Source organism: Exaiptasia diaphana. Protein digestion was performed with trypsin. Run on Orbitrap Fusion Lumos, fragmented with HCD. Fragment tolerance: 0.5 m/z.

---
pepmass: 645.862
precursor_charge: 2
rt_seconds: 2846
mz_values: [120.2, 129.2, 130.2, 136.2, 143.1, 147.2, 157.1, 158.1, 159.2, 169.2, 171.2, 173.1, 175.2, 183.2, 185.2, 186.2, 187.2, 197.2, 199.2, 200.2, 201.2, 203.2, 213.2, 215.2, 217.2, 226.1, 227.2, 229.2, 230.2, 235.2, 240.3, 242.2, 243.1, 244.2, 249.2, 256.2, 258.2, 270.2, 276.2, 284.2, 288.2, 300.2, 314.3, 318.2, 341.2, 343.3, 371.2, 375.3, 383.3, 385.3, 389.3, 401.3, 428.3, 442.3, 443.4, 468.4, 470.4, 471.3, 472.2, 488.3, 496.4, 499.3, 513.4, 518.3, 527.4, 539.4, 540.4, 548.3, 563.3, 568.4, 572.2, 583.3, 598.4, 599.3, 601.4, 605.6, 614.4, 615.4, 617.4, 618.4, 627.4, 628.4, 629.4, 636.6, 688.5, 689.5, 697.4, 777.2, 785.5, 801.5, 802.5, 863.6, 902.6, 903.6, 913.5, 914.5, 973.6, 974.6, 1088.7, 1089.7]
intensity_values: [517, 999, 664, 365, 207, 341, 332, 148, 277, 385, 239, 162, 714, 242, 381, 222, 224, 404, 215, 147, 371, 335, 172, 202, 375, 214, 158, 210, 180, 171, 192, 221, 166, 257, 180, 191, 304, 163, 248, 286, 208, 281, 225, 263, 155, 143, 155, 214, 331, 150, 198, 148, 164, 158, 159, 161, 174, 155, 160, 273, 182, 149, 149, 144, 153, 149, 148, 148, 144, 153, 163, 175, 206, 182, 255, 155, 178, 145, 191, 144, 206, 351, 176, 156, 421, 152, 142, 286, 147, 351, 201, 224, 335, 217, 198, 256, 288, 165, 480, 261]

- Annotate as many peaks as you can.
  y_1-18 129.2, y_1 147.2, a_2 175.2, b_2-18 185.2, b_2 203.2, y_2 276.2, b_3-18 300.2, b_3 318.2, b_4-18 371.2, y_3 375.3, b_4 389.3, y_7^2 401.3, y_4-18 470.4, b_5-18 472.2, y_4 488.3, y_5 601.4, y_6 688.5, y_6+i 689.5, b_8-18 785.5, y_7 801.5, y_7+i 802.5, y_8 902.6, y_8+i 903.6, y_9 973.6, y_9+i 974.6, y_10 1088.7, y_10+i 1089.7

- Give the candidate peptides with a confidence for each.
  TTDATISLLVEK
Chance of being right: 99%

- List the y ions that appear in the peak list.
  y1, y2, y3, y4, y5, y6, y7, y8, y9 and y10.

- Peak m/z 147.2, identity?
  The peak at m/z 147.2 belongs to y_1, i.e. the last residue (K), charge 1+.